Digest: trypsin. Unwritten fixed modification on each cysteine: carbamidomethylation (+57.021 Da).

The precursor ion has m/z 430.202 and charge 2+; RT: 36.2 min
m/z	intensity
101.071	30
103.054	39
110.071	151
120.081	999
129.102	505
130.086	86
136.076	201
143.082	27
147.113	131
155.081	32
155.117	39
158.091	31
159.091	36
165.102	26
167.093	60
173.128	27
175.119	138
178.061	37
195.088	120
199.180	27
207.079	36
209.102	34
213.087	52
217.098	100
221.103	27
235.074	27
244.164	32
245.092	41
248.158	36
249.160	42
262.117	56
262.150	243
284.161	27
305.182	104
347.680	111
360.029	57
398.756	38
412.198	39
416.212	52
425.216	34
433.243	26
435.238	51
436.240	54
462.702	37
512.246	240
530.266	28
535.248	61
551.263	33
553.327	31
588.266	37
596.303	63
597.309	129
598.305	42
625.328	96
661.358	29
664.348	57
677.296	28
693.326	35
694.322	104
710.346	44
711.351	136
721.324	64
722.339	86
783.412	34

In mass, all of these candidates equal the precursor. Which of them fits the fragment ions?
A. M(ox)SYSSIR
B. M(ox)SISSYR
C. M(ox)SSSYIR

B.

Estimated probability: 95%
Peaks accounted for: 136.076 (imm Y); 158.091 (y1-NH3); 175.119 (y1); 207.079 (a2); 235.074 (b2); 284.161 (b3-CH4SO); 347.680 (y6-H2O^2); 425.216 (y3); 512.246 (y4); 625.328 (y5)